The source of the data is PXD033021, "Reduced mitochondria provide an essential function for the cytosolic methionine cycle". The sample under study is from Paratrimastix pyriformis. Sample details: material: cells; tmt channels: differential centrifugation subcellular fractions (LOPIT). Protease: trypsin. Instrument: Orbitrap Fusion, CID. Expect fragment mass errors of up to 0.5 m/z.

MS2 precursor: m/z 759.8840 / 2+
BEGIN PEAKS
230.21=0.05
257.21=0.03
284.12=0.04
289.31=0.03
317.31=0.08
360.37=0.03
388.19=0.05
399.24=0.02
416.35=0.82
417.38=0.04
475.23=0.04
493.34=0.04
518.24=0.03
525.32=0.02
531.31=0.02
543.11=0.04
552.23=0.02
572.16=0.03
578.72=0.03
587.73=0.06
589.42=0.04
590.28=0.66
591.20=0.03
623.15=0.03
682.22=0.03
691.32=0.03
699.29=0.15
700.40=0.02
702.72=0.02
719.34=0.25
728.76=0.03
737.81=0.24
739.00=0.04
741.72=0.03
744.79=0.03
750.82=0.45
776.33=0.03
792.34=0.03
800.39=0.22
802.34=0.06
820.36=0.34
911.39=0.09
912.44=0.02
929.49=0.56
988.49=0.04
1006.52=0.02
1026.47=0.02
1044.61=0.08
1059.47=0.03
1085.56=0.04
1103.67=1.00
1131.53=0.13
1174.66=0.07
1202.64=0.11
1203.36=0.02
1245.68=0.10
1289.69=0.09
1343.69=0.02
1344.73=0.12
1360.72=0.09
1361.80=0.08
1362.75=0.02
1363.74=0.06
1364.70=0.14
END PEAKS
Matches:
1) [TMT6plex]-SASDETPADAAVR: almost certain, 99%
Mods: a TMT 6/10/11-plex tag on the N-terminus
Theoretical neutral mass: 1517.7525 Da
Precursor error: +0.7 ppm
Matched intensity: 79%
Backbone bonds with an ion: 11 of 12
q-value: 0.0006
Explained peaks:
ion	m/z
y2-NH3	257.21
a1	289.31
b1	317.31
a2	360.37
b2	388.19
y4-NH3	399.24
y4	416.35
y4 iso1	417.38
b3	475.23
y5	531.31
b4	590.28
b4 iso1	591.20
a5	691.32
y7	699.29
y7 iso1	700.40
b5	719.34
prec-H2O(2+)	750.82
y8	800.39
b6-H2O	802.34
b6	820.36
y9-H2O	911.39
y9	929.49
b8	988.49
y10-H2O	1026.47
y10	1044.61
b9-H2O	1085.56
b9	1103.67
y11	1131.53
b10	1174.66
y12	1202.64
b11	1245.68
b12	1344.73